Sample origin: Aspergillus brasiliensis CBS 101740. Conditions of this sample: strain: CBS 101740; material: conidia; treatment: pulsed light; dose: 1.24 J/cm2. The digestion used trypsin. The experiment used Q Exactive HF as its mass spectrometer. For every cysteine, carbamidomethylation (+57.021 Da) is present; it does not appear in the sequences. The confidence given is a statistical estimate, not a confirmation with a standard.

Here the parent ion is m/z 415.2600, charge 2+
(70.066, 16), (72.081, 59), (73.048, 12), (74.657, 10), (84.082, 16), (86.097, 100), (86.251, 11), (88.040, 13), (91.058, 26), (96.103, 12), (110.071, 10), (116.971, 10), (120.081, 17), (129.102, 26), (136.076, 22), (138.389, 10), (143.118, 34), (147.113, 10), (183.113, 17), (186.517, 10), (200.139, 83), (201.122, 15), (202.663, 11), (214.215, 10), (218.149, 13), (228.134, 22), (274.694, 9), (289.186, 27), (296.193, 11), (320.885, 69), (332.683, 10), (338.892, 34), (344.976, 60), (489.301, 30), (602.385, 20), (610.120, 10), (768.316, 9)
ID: NLISLAAK [99%]
Share of listed intensity explained: 41%; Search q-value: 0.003
Peak identities: [(147.113, "y(1) +K"), (218.149, "y(2) +A"), (289.186, "y(3) +A"), (489.301, "y(5) +SL"), (602.385, "y(6) +I"), (228.134, "b(2) +NL"), (129.102, "y(1)-H2O"), (201.122, "y(2)-NH3"), (200.139, "a(2)"), (84.082, "immonium K-NH3"), (86.097, "immonium L/I")]